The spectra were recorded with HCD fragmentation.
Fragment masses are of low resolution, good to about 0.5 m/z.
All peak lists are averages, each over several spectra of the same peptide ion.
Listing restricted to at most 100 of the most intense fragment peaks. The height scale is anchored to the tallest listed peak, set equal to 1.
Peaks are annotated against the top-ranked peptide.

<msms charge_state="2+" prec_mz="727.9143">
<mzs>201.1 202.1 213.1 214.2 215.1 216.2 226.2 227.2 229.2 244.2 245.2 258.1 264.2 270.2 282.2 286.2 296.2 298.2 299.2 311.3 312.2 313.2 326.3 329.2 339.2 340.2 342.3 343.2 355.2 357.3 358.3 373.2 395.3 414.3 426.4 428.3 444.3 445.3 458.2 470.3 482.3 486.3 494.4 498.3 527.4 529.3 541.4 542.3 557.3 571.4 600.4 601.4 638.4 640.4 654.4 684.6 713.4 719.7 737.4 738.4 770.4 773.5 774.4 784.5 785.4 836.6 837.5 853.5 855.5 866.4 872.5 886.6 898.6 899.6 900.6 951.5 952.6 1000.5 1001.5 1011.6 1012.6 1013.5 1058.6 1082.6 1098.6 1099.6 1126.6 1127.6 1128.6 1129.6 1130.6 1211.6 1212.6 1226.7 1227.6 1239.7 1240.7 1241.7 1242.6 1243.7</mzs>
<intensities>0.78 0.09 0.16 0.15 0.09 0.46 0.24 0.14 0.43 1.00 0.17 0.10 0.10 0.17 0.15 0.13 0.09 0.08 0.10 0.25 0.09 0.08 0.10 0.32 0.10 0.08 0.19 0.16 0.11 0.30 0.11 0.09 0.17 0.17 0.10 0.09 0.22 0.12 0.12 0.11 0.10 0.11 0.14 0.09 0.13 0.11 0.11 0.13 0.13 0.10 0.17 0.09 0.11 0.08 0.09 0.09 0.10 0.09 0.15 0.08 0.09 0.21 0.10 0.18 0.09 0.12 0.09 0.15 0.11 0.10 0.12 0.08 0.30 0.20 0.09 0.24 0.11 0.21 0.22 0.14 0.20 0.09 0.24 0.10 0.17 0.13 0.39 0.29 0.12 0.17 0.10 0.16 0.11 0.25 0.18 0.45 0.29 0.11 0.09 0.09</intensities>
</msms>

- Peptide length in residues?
  Length: 13 residues.

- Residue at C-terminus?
  Lysine, K.

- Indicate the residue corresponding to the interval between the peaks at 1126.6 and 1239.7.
  The match is leucine or isoleucine (L/I): gap 113.1, residue mass 113.1.

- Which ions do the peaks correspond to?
  216.2: b2, 226.2: y2-18, 244.2: y2, 311.3: b3-18, 329.2: b3, 357.3: y3, 358.3: y3 13C, 444.3: b4, 486.3: y4, 529.3: a5, 557.3: b5, 600.4: y5, 601.4: y5 13C, 654.4: b6-17, 684.6: y12^2, 713.4: y6, 784.5: y7, 785.4: y7 13C, 855.5: b8, 898.6: y8, 899.6: y8 13C, 951.5: b9-18, 1011.6: y9, 1098.6: b10, 1099.6: b10 13C, 1126.6: y10, 1127.6: y10 13C, 1211.6: b11, 1212.6: b11 13C, 1239.7: y11, 1240.7: y11 13C

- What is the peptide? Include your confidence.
  SKLDLNALNELPK - 99%

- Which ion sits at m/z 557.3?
  m/z 557.3, ion b5, the first 5 residues (SKLDL), charge 1+.

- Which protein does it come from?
  Phosphoadenosine 5'-phosphosulfate reductase (cysH, P17854), residues 2 to 14.

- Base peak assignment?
  Ion: y2. m/z: 244.2. Corresponds to the last 2 residues (PK), charge 1+.